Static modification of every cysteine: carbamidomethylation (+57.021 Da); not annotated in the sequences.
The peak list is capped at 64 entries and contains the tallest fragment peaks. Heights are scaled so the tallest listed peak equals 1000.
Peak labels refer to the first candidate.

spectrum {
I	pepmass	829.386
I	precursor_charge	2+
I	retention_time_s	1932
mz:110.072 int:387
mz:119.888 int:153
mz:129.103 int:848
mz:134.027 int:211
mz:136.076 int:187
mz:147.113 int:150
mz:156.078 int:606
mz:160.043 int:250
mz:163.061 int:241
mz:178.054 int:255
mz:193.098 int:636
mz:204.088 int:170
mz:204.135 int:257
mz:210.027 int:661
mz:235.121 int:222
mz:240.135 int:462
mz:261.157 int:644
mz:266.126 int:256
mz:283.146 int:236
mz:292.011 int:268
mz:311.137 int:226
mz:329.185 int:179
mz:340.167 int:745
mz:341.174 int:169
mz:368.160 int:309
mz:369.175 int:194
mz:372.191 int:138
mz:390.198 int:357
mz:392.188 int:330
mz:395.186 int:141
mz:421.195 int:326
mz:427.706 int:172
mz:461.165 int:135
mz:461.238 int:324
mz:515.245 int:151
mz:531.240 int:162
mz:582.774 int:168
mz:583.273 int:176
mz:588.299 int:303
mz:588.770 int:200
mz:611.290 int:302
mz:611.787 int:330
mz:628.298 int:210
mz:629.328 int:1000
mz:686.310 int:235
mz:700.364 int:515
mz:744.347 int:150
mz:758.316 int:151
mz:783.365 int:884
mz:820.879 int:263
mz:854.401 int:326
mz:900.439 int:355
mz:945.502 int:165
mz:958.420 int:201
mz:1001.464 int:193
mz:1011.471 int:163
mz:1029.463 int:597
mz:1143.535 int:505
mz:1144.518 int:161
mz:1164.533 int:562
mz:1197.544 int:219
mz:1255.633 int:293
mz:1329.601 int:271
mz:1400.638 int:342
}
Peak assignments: 147.113 is y1; 204.135 is y2; 261.157 is y3; 390.198 is y4; 461.238 is y5; 629.328 is y7; 700.364 is y8; 900.439 is y10; 1143.535 is y13; 1329.601 is y15; 1400.638 is y16; 329.185 is b3; 515.245 is b5; 958.420 is b10; 1029.463 is b11; 1197.544 is b13; 129.103 is y1-H2O; 372.191 is y4-H2O; 1011.471 is y11-H2O; 240.135 is b2-H2O; 369.175 is b4-NH3; 611.290 is b7-H2O; 1001.464 is a11; 820.879 is parent-NH3++
ID: KEAGEGGEAEAPAAEGGK
Probability: 99%
PTMs: none
Elemental formula: C67H108N20O29
Share of listed intensity explained: 42%
From protein: Myristoylated alanine-rich C-kinase substrate (MARCKS, P29966)
Precursor neutral mass: 1656.757 Da
Order not fixed by the main ion series: K1-E2, G4-E5, G6-E8, A9-E10, P12-A13

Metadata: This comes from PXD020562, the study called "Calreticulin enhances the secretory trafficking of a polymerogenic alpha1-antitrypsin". The sample material stems from Homo sapiens. Conditions of this sample: strain: Huh7.5; material: hepatoma cells; treatment: transfected with eYFP-ATZ; extract: GFP-Trap pull-down of eYFP-ATZ. Proteins were cut into peptides with trypsin. Ions fragmented via HCD.